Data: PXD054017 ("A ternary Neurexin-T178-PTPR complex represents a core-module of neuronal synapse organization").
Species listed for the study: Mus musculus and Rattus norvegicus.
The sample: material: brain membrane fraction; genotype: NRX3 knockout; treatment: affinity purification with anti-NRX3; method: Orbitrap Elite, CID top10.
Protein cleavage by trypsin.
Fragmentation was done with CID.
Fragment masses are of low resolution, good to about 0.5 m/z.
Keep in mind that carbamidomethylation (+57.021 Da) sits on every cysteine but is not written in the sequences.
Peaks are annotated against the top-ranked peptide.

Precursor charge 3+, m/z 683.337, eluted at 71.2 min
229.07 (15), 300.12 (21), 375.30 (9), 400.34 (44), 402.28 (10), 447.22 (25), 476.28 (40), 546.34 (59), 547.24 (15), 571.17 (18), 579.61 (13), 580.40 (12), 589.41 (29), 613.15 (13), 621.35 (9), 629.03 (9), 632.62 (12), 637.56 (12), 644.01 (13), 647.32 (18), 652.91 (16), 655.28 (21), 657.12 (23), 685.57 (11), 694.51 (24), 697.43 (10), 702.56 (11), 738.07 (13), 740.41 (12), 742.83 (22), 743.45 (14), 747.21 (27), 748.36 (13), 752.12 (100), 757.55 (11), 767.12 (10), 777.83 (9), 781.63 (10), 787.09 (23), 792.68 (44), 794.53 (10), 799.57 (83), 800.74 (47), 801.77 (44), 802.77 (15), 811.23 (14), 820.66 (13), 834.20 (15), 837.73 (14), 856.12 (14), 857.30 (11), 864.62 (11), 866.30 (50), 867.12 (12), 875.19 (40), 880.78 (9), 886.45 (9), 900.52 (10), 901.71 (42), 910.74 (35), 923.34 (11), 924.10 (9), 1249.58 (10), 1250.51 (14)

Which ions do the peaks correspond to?
375.30 y3+ +VTR, 476.28 y4+ +T, 589.41 y5+ +L, 702.56 y6+ +L, 799.57 y7+ +P, 400.34 y7++, 900.52 y8+ +T, 694.51 y12++, 752.12 y13++ +D, 875.19 y15++ +FV, 910.74 y16++ +A, 229.07 b2+ +DL, 300.12 b3+ +A, 447.22 b4+ +F, 546.34 b5+ +V, 1249.58 b11+, 787.09 b14++ +PLL, 837.73 b15++ +T, 740.41 b7-H2O+, 777.83 b14-H2O++, 547.24 b5+ 13C, 800.74 y7+ 13C

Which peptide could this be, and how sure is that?
DLAFVDPDDCTPLLTVTR
ID confidence: 0.99